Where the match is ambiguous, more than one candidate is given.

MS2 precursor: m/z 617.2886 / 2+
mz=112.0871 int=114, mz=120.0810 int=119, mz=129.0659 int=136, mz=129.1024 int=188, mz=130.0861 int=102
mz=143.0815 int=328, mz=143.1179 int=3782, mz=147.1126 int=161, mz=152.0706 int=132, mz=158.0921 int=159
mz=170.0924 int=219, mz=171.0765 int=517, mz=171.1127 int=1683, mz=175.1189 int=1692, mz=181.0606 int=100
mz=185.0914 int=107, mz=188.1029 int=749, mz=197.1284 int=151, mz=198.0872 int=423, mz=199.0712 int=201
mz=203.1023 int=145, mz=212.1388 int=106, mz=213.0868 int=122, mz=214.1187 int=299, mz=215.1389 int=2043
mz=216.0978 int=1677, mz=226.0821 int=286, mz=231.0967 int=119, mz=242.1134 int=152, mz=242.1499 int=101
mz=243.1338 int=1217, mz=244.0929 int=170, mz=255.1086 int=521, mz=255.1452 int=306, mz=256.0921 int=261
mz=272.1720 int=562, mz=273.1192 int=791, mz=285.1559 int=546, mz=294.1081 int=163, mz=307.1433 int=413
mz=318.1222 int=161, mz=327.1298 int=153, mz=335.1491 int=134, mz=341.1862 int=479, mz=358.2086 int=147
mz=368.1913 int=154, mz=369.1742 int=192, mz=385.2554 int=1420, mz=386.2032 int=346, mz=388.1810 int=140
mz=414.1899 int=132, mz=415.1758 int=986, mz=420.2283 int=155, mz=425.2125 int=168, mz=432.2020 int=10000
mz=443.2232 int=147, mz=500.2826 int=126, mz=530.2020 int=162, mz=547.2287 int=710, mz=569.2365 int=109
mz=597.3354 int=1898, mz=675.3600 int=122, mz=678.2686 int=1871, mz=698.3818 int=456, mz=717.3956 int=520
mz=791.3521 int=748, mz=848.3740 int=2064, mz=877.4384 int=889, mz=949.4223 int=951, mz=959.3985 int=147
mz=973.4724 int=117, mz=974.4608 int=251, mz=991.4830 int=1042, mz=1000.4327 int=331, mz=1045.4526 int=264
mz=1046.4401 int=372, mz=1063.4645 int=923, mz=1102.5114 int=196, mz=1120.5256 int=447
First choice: AVNTGIMDPC[+57.0215]R
Estimated confidence: 99%
Modified residues: carbamidomethylation on C10; Chemical formula: C49H84N16O17S2; Calculated mass: 1232.5642 Da; Intensity explained: 66%; Backbone bonds with an ion: 9 of 10; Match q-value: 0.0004; Neutral mass: 1232.563 Da; Stretches of unproven order: A1-V2
Assignments: 112.0871 R-NH3 immonium, 143.1179 a(2), 158.0921 y(1)-NH3, 171.1127 b(2), 175.1189 y(1), 185.0914 internal DP-CO, 188.1029 internal NT-CO, 198.0872 internal NT-H2O, 213.0868 internal DP, 214.1187 internal VN, 216.0978 internal NT, 255.1086 internal NTG-H2O, 273.1192 internal NTG, 285.1559 b(3), 318.1222 y(2)-NH3, 335.1491 y(2), 358.2086 a(4), 368.1913 b(4)-H2O, 369.1742 b(4)-NH3, 386.2032 b(4), 414.1899 y(3)-H2O, 415.1758 y(3)-NH3, 425.2125 b(5)-H2O, 432.2020 y(3), 443.2232 b(5), 530.2020 y(4)-NH3, 547.2287 y(4), 678.2686 y(5), 791.3521 y(6), 848.3740 y(7), 949.4223 y(8), 1045.4526 y(9)-H2O, 1046.4401 y(9)-NH3, 1063.4645 y(9)

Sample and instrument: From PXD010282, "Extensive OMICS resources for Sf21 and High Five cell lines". Species listed for the study: Spodoptera frugiperda and Trichoplusia ni. Sample details: strain: Sf21; material: cells; extract: tryptic peptides, high pH reversed-phase prefractionated; method: MaxQuant Andromeda peak list, HCD FTMS. Peptides were generated by digestion with trypsin. Peaks come from MaxQuant's processed lists, in which most multiply charged fragments are given as 1+.